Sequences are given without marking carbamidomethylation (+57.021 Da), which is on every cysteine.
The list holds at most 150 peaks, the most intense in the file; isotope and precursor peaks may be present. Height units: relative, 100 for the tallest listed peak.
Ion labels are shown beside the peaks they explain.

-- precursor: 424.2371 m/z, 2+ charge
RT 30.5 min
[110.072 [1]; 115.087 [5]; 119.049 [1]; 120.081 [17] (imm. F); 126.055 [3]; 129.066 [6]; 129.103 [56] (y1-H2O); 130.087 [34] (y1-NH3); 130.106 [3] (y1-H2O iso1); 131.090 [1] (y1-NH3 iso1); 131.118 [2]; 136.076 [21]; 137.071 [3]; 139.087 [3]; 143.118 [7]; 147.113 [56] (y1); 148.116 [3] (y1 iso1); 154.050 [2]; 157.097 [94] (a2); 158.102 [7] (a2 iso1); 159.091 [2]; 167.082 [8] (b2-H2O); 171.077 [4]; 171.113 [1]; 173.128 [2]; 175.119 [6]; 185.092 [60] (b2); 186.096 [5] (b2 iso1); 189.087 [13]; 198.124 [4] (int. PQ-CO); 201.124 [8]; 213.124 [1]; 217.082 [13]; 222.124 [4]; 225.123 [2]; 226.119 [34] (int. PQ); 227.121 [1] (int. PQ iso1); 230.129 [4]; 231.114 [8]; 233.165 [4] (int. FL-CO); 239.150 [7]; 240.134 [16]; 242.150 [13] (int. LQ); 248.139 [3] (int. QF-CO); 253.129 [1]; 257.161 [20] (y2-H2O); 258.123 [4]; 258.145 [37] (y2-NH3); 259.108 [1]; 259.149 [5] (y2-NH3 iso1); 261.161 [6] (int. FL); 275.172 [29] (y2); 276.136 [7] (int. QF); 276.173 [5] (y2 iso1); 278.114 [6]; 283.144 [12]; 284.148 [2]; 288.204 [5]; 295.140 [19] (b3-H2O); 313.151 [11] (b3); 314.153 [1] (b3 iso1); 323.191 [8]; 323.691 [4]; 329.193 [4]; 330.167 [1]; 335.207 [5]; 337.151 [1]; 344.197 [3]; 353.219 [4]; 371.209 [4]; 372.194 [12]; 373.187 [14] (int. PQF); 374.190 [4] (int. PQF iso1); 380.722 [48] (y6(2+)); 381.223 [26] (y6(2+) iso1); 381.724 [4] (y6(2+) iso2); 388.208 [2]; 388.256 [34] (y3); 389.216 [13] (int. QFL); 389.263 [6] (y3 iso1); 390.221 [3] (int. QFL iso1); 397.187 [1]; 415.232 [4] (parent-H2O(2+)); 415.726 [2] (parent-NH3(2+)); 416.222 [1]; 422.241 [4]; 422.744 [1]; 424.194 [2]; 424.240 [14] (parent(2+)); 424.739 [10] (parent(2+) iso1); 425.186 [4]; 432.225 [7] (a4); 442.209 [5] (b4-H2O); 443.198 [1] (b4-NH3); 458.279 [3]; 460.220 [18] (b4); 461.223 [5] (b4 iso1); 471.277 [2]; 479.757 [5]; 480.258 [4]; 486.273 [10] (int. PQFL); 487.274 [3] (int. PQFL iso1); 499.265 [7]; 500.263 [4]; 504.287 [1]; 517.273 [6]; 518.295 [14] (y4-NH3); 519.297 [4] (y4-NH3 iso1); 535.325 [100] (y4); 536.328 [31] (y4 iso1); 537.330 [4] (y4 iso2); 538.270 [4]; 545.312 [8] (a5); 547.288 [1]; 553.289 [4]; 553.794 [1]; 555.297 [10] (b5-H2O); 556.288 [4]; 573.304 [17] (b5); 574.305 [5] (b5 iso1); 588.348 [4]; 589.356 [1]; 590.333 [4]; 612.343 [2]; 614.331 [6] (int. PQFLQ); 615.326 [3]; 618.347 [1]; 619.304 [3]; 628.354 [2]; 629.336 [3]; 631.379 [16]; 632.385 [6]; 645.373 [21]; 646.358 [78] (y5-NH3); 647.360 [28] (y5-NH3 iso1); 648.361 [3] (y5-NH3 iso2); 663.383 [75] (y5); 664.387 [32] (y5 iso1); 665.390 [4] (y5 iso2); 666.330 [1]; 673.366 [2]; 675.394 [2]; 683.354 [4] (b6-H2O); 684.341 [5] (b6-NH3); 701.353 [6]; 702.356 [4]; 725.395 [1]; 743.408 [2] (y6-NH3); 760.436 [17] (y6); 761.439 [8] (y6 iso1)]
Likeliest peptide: SPQFLQK
ID confidence: firm
Other possibilities: none in contention
Mods: none
Calculated mass: 846.4600 Da
Matched intensity: 77%
Protein: Trehalase (TREH, O43280)
Position in protein: 112-118
Organism: Homo sapiens
Measured neutral mass: 846.460 Da
Order taken from the database: none

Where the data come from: Sampled organism(s): Homo sapiens. The data were collected using HCD fragmentation.